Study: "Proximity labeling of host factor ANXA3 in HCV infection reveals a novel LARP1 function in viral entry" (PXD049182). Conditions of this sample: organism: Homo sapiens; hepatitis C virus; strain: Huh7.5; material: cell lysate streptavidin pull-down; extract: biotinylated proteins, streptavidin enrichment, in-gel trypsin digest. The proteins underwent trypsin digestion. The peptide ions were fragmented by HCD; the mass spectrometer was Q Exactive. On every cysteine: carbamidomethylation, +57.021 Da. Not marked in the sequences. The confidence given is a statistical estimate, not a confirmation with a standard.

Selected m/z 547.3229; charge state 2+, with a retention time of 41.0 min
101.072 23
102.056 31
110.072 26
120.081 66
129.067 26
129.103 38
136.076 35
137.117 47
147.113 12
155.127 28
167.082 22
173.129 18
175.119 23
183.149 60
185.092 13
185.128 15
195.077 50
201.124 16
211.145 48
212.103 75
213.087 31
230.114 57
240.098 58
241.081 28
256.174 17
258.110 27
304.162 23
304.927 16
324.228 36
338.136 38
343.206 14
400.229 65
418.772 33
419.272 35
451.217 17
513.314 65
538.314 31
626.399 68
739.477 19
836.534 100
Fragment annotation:
155.127	y1
256.174	y2
343.206	y3
400.229	y4
513.314	y5
626.399	y6
739.477	y7
836.534	y8
418.772	y8^2
258.110	b2
137.117	y1-H2O
240.098	b2-H2O
241.081	b2-NH3
338.136	b3-NH3
451.217	b4-NH3
101.072	a1
230.114	a2
538.314	precursor-H2O^2
183.149	int PL-CO
211.145	int PL
324.228	int PLL
102.056	immonium E
419.272	y8^2 M+1
Rank 1: QEPLLIGSTK(+8.01) - 99%
Mods: a heavy SILAC label on K10; Calculated mass: 1092.6270 Da; Precursor error: +3.9 ppm; Matched intensity: 65%; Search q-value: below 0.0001; Measured neutral mass: 1092.631 Da